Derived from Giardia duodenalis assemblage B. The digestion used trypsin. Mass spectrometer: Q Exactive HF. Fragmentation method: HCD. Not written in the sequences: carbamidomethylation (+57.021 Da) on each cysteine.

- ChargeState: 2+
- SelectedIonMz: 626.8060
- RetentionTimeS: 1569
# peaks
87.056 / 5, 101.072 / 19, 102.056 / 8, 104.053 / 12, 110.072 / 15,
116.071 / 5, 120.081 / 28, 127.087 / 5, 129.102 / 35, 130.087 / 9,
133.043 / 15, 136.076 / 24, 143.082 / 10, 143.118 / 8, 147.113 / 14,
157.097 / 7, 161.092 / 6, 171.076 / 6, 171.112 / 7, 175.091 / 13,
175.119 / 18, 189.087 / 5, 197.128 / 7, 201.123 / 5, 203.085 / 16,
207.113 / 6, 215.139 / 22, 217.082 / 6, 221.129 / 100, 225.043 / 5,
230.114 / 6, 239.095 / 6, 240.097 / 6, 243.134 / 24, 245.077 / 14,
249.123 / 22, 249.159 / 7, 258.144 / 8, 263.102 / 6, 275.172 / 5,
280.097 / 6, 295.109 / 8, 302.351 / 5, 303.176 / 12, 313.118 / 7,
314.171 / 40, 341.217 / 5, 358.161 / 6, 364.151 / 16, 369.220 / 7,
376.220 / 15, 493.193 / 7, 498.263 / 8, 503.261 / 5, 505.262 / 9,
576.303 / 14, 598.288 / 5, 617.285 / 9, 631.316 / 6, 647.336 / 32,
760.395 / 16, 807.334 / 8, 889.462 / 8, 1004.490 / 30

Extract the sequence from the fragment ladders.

The 2+ precursor at m/z 626.8060 corresponds to a neutral mass of 1251.597 Da.

For the y series, read from the C-terminus and start from water plus a proton (19.018):
y1 147.113: +128.095 = K
y2 275.172: +128.059 = Q
y3 376.220: +101.048 = T
y4 505.262: +129.042 = E
y5 576.303: +71.041 = A
y6 647.336: +71.033 = A
y8 889.462: +242.126 = maybe E + L/I, or K + N; order not shown
y9 1004.490: +115.028 = D
The whole peptide (MH+) lies 248.11 above the last y ion, matching maybe F + T; order not shown

From the N-terminus, the b series, with one proton (1.007) as its origin:
b2 249.123: +248.116 = maybe F + T; order not shown
b3 364.151: +115.028 = D
b4 493.193: +129.042 = E

Given the precursor mass, the b ion at 493.193 and the y ion at 647.336 break bonds that are 113.08 apart: L/I

Putting the steps together: [gap 248.116]DELAAETQK. This is not a full sequence. Read L as L or I.

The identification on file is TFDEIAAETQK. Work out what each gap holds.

248.116 Da is TF, whose residues add up to 248.116.
Total: 1251.598 Da calculated, 1251.597 Da from the precursor.

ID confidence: 99%
Marked peaks:
mz,ion
221.129,a2
314.171,int. EIA
129.102,y1-H2O
647.336,y6
1004.490,y9
120.081,F immonium
249.123,b2
101.072,Q immonium
364.151,b3
376.220,y3
147.113,y1
576.303,y5
130.087,y1-NH3
505.262,y4
889.462,y8
102.056,E immonium
258.144,y2-NH3
493.193,b4
358.161,int. DEI
275.172,y2